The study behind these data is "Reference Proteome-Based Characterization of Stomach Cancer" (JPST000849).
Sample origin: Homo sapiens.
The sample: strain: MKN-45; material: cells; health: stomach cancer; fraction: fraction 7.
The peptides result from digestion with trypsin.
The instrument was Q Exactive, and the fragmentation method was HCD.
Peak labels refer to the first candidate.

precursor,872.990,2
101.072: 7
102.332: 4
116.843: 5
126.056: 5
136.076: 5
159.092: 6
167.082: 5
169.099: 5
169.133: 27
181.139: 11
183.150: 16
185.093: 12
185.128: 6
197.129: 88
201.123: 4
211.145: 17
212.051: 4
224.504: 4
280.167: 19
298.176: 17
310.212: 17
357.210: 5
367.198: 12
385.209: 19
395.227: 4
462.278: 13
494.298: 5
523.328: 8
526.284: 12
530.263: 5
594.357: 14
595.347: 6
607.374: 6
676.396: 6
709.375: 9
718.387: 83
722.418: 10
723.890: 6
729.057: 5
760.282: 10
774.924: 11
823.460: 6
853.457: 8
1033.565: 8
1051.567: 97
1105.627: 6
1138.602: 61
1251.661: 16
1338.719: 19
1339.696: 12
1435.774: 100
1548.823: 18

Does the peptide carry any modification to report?
Yes. Mods: a heavy SILAC label on R17.

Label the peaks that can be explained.
* 101.072 = immonium Q
* 167.082 = PS-H2O internal
* 169.133 = a2
* 181.139 = y1
* 183.150 = PL-CO internal
* 185.093 = PS internal
* 185.128 = IA internal
* 197.129 = b2
* 201.123 = SL internal
* 211.145 = PL internal
* 280.167 = LPS-H2O internal
* 298.176 = LPS internal
* 310.212 = b3
* 385.209 = PSLS internal
* 395.227 = PLPS internal
* 494.298 = b5
* 523.328 = y5
* 526.284 = y10²⁺
* 594.357 = y6
* 595.347 = PLPSLS internal
* 607.374 = b6
* 676.396 = b7-H2O
* 709.375 = y14-H2O²⁺
* 718.387 = y14²⁺
* 722.418 = y7
* 774.924 = y15²⁺
* 823.460 = y16²⁺
* 853.457 = y8
* 1033.565 = y10-H2O
* 1051.567 = y10
* 1138.602 = y11
* 1251.661 = y12
* 1338.719 = y13
* 1435.774 = y14
* 1548.823 = y15

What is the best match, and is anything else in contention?
  VPLPSLSPTMQAGTIAR(+6): 0.99

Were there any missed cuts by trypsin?
No missed cleavages.